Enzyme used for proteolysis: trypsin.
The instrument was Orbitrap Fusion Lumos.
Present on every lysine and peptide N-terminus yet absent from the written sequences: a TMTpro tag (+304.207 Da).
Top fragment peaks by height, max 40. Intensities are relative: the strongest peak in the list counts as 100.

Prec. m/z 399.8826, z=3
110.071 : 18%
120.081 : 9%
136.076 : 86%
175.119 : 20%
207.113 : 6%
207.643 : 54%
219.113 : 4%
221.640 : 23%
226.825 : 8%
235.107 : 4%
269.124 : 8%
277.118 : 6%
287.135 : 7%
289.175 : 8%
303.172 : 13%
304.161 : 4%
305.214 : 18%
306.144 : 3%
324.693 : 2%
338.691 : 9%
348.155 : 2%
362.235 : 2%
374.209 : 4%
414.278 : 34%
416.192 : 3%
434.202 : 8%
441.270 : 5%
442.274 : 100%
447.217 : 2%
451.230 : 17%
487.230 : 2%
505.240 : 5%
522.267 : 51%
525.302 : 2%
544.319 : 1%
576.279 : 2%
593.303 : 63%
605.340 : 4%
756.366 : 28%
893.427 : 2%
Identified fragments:
| m/z | ion |
|---|---|
| 442.274 | b1 |
| 136.076 | imm Y |
| 593.303 | y5 |
| 522.267 | y4 |
| 414.278 | a1 |
| 756.366 | y6 |
| 221.640 | b1^2+ |
| 175.119 | y1 |
| 110.071 | imm H |
| 305.214 | cleaved tag |
| 451.230 | y3 |
| 303.172 | b2^2+ |
| 338.691 | b3^2+ |
| 120.081 | imm F |
| 434.202 | y3-NH3 |
| 287.135 | y2-NH3 |
| 207.113 | int. YA-CO |
| 277.118 | int. FE |
| 505.240 | y4-NH3 |
| 304.161 | y2 |
| 374.209 | b4^2+ |
| 235.107 | int. YA |
| 219.113 | int. AF |
| 605.340 | b2 |
| 306.144 | int. YAA |
| 348.155 | int. AFE |
| 576.279 | y5-NH3 |
Peptide call: HYAAFER
Assignment confidence: secure, 99%
Other contenders: none close
Modified residues: only the fixed ones
Chemical formula: C49[13C]7H81N13[15N]2O14
Calculated mass: 1196.6263 Da
Bonds covered: 6 of 6
Measured neutral mass: 1196.626 Da
Order not fixed by the main ion series: none